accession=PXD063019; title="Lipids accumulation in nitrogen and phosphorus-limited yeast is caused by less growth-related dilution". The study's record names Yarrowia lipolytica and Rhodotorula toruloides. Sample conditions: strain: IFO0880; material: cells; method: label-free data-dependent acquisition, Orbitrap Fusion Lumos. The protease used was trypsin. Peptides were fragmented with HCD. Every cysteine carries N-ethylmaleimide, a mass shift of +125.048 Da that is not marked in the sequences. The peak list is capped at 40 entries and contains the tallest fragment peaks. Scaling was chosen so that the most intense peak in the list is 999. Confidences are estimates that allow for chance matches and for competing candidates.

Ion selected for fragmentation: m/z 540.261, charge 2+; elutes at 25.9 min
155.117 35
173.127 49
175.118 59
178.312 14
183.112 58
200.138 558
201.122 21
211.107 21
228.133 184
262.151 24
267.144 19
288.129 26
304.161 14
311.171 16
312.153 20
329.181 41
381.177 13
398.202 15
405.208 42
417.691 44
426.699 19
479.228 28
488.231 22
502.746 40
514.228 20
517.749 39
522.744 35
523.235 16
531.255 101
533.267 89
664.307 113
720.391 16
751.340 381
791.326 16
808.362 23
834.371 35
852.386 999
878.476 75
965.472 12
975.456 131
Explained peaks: y1 (175.118), y2 (304.161), y3 (405.208), y4 (533.267), y5 (664.307), y6 (751.340), y7 (852.386), y7++ (426.699), y8 (965.472), b2 (228.133), b3 (329.181), y7-H2O (834.371), y7-H2O++ (417.691), b2-NH3 (211.107), b3-H2O (311.171), b3-NH3 (312.153), b4-H2O (398.202), a2 (200.138), prec-H2O++ (531.255)
Call: NLTSMQTER (confidence 0.99)
Chemical formula: C42H74N14O17S
Theoretical neutral mass: 1078.5077 Da
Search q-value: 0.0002
Precursor neutral mass: 1078.507 Da
Order taken from the database: none